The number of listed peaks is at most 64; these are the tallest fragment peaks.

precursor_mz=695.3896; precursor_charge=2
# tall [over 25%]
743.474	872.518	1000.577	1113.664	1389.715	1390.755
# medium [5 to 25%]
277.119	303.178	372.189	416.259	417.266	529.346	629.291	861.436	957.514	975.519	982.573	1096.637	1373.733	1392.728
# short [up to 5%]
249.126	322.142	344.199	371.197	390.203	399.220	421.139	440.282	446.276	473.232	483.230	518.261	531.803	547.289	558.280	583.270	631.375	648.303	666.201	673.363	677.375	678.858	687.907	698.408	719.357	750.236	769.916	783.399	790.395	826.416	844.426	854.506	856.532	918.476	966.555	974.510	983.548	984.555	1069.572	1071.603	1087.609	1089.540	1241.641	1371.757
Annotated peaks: a2 at 249.13, b2 at 277.12, y2 at 303.18, b3-H2O at 372.19, b3 at 390.20, y3 at 416.26, b4 at 518.26, y4 at 529.35, b5-H2O at 629.29, y5 at 743.47, y6-H2O at 854.51, b6 at 861.44, y6 at 872.52, y7-H2O at 982.57, y7-NH3 at 983.55, y7-NH3 M+1 at 984.56, y7 at 1000.58, b8 at 1087.61, y8-NH3 at 1096.64, y8 at 1113.66
Shortlist:
  EFLQEK[+86.0368]ILQR: 90%
Precursor error: -1.2 ppm
Backbone bonds with an ion: 7 of 9
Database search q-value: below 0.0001
Stretches of unproven order: E1-F2, Q9-R10

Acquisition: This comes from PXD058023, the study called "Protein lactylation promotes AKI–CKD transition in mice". The sample derives from Mus musculus. Sample details: material: kidney. Enzyme used for proteolysis: trypsin. Data acquired on timsTOF Pro. Processing: isotope clusters collapsed and converted to charge 1; other peaks left as measured.